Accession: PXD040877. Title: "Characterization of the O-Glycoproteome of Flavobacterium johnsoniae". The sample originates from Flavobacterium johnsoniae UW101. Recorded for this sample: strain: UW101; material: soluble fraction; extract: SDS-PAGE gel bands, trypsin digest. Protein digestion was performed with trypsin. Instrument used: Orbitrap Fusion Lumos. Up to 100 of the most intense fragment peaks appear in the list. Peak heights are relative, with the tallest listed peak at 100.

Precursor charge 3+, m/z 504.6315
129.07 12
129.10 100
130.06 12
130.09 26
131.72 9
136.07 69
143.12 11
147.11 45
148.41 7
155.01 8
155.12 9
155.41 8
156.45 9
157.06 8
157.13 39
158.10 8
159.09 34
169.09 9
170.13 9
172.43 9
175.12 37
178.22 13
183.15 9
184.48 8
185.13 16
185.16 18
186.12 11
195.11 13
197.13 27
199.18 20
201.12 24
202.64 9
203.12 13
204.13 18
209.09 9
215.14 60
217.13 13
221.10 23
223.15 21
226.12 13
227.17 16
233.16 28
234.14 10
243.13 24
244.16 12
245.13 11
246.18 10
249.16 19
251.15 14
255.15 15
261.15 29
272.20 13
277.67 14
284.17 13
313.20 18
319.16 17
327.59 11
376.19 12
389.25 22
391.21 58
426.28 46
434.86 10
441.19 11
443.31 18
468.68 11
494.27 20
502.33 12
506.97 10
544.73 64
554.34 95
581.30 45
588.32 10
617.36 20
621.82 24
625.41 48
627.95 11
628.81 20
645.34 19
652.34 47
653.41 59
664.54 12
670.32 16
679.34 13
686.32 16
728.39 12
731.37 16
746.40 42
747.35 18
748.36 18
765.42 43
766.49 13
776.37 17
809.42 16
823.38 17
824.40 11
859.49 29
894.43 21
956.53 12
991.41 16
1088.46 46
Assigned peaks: 147.11 = y1+ +K; 261.15 = y2+ +N; 389.25 = y3+ +K; 502.33 = y4+ +I; 617.36 = y5+ +D; 746.40 = y6+ +E; 859.49 = y7+ +I; 313.20 = b3+ +RGV; 426.28 = b4+ +L; 554.34 = b5+ +Q; 277.67 = b5++; 653.41 = b6+ +V; 766.49 = b7+ +I; 129.10 = y1-H2O+; 130.09 = y1-NH3+; 728.39 = y6-H2O+; 625.41 = a6+
Call: RGVLQVIEDIKNK, 99%
Modifications: none; Molecular formula: C66H118N20O20; Monoisotopic mass: 1510.8831 Da; Error: -6.9 ppm; Bonds covered: 10 of 12; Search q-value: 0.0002; From protein: Type II restriction enzyme (Fjoh_3075, A5FFC1); Location: 38-50; Species: Flavobacterium johnsoniae; Residues whose order the peaks leave open: R1-V3